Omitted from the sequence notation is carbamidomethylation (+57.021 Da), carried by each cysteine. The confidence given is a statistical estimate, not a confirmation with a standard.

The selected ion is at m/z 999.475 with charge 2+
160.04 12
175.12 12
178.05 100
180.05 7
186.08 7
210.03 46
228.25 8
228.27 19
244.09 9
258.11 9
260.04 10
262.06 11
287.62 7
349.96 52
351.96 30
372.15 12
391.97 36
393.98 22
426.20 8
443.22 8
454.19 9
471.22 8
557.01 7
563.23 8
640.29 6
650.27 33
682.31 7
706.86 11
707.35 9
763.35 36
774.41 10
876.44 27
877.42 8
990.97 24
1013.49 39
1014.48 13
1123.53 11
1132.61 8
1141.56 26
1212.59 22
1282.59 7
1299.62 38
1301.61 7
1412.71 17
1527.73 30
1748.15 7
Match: GAENVDLSAQHLLSCNNR 99%
Formula: C80H132N28O30S
Monoisotopic mass: 1996.9385 Da
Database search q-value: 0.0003
Measured neutral mass: 1996.935 Da
Assignments: 1013.49 [y8]; 1299.62 [y11]; 763.35 [y6]; 650.27 [y5]; 1527.73 [y13]; 876.44 [y7]; 1141.56 [y9]; 990.97 [parent-NH3(2+)]; 1212.59 [y10]; 1412.71 [y12]; 175.12 [y1]; 372.15 [b4]; 706.86 [y12(2+)]; 1123.53 [y9-H2O]; 454.19 [b5-NH3]; 244.09 [int EN]; 258.11 [b3]; 443.22 [a5]; 563.23 [y4]; 471.22 [b5]; 1282.59 [y11-NH3]; 682.31 [b7-NH3]

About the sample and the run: Sample source (organism): Temnothorax nylanderi. Digestion: trypsin. Acquisition: HCD on Q Exactive HF.